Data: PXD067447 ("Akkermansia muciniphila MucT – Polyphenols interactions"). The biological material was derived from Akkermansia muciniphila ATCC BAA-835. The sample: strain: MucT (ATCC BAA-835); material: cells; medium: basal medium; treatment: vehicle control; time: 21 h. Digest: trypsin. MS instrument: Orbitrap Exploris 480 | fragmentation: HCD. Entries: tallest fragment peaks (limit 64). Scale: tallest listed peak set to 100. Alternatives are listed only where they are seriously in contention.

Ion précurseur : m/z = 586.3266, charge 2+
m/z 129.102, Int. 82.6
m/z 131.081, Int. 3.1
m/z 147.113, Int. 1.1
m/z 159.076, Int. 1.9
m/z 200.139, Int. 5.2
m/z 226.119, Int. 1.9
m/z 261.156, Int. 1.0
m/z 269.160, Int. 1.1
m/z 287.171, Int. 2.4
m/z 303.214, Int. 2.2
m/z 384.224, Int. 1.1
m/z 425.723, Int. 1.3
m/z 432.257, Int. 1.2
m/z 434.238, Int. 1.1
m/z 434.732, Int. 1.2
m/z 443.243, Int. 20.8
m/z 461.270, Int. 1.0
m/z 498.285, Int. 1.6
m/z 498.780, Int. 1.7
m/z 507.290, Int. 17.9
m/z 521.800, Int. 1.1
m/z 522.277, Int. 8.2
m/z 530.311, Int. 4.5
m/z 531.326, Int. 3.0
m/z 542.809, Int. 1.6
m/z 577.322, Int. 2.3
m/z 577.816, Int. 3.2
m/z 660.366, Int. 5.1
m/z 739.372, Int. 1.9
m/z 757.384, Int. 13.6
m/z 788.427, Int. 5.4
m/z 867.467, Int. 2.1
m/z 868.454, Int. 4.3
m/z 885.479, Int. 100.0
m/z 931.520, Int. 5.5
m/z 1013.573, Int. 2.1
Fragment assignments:
* 147.113 = y1 +K
* 303.214 = y2 +R
* 432.257 = y3 +E
* 531.326 = y4 +V
* 660.366 = y5 +E
* 788.427 = y6 +Q
* 885.479 = y7 +P
* 443.243 = y7^2
* 1013.573 = y8 +K
* 507.290 = y8^2
* 542.809 = y9^2 +A
* 159.076 = b2 +SA
* 287.171 = b3 +K
* 384.224 = b4 +P
* 129.102 = y1-H2O
* 867.467 = y7-H2O
* 868.454 = y7-NH3
* 434.238 = y7-H2O^2
* 434.732 = y7-NH3^2
* 498.285 = y8-H2O^2
* 498.780 = y8-NH3^2
* 269.160 = b3-H2O
* 131.081 = a2
* 577.322 = precursor-H2O^2
* 577.816 = precursor-NH3^2
* 200.139 = int AK
* 226.119 = int PQ
* 739.372 = int PQEVER
Candidate: SAKPQEVERK
Estimated confidence: confident, 99%
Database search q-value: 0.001 | Protein: Large ribosomal subunit protein uL13 (rplM, B2URH4) | Protein positions: 5-14 | Taxon: Akkermansia muciniphila | Precursor neutral mass: 1170.639 Da | Order taken from the database: none